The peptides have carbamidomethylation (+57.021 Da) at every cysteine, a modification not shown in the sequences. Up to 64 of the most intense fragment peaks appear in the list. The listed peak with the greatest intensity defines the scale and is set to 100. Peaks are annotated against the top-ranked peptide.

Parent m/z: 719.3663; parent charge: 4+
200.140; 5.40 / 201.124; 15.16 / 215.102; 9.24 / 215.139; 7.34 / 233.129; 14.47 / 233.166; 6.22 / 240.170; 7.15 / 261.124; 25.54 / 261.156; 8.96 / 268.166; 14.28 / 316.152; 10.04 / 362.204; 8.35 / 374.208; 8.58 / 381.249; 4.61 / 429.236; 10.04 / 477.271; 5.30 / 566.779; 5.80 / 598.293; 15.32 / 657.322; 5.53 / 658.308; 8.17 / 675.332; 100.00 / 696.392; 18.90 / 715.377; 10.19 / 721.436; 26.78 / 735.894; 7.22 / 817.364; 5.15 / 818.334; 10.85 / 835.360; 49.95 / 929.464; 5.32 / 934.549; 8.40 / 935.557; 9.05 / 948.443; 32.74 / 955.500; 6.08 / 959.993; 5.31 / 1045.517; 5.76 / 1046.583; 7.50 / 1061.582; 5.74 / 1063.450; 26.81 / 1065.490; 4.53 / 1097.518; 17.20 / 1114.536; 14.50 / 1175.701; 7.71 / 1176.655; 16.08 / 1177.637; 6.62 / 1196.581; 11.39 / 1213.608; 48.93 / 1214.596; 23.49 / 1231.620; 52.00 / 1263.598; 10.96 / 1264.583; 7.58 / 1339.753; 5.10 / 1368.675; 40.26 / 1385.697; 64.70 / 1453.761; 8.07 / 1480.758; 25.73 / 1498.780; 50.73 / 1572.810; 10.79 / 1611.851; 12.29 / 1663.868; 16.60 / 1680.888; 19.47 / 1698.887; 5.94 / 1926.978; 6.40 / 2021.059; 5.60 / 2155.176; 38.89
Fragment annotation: 675.332 y6+, 1385.697 b15+, 1231.620 b13+, 1498.780 b16+, 835.360 y7+, 1213.608 b13-H2O+, 1368.675 b15-NH3+, 948.443 y8+, 1480.758 b16-H2O+, 1214.596 b13-NH3+, 1680.888 b18-H2O+, 201.124 internal LS, 1114.536 b12-H2O+, 268.166 internal PGI, 1611.851 b17+, 1263.598 y11+, 818.334 y7-NH3+, 316.152 internal SLD, 429.236 internal LSLD, 261.156 y2+, 362.204 y3+, 658.308 y6-NH3+, 955.500 b20-NH3++, 1698.887 b18+, 566.779 b12++, 1045.517 b11+, 657.322 y6-H2O+, 200.140 a2+, 381.249 internal PGIL
Interpretation: QVGSHAGLHSASVPGILSLDLCPTDTNK
Probability: 0.90
Also possible: none close
Modified residues: only the fixed ones; Mass error: +0.7 ppm; Explained intensity: 63%; Bond coverage: 12 of 27; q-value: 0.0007; From protein: Pre-mRNA-processing factor 19 (prpf19, Q7ZV92); Residues: 210-237; Organism: Danio rerio; Measured neutral mass: 2873.436 Da

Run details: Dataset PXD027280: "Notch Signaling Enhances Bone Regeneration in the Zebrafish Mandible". The sample was prepared from Danio rerio. The proteins had been digested by trypsin. Acquired on Q Exactive HF. These are deconvoluted peaks, so an ion of higher charge, the precursor included, can appear at its 1+ m/z.